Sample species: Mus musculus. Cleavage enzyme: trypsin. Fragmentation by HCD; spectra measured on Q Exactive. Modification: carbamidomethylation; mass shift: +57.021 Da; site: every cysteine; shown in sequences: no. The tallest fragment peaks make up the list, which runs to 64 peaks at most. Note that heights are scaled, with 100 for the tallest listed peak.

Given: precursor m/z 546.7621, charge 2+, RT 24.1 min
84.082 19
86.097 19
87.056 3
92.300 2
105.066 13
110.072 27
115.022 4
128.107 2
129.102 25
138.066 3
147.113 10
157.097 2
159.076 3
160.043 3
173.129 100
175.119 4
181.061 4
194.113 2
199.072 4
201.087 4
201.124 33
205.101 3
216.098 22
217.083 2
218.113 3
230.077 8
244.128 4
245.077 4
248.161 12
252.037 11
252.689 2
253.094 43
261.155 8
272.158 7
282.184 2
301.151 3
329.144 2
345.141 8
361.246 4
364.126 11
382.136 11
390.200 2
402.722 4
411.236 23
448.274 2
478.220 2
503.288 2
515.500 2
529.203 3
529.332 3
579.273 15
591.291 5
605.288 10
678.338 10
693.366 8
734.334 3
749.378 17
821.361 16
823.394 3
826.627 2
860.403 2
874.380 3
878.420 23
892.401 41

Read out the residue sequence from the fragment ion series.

A precursor at m/z 546.7621 with charge 2+ means a neutral mass of 1091.510 Da.

The y series goes from the C-terminus, and its starting value is water plus a proton (19.018):
y1 147.113: +128.095 = K
y2 261.155: +114.042 = N
y3 390.200: +129.045 = E
y5 605.288: +215.088 = possibly N + T, or Q + S (order not shown)
y6 734.334: +129.046 = E
y7 821.361: +87.027 = S
y8 892.401: +71.040 = A
MH+ minus the last y ion: 200.12 = possibly L/I + S, or T + V (order not shown)

For the b series, read from the N-terminus and start from a proton (1.007):
b2 201.124: +200.117 = possibly L/I + S, or T + V (order not shown)
b3 272.158: +71.034 = A

Partial sequence: {200.117}ASE{215.088}ENK.

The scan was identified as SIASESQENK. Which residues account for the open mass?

- SI: calculated 200.116, observed 200.117
- SQ: calculated 215.091, observed 215.088
Total: 1091.509 Da calculated, 1091.510 Da from the precursor.

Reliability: 99%
Fragment matches: 84.082 = immonium K-NH3, 86.097 = immonium L/I, 87.056 = immonium N, 129.102 = y1-H2O, 147.113 = y1, 173.129 = a2, 201.124 = b2, 244.128 = y2-NH3, 261.155 = y2, 272.158 = b3, 345.141 = ESQ internal, 390.200 = y3, 605.288 = y5, 734.334 = y6, 821.361 = y7, 874.380 = y8-H2O, 892.401 = y8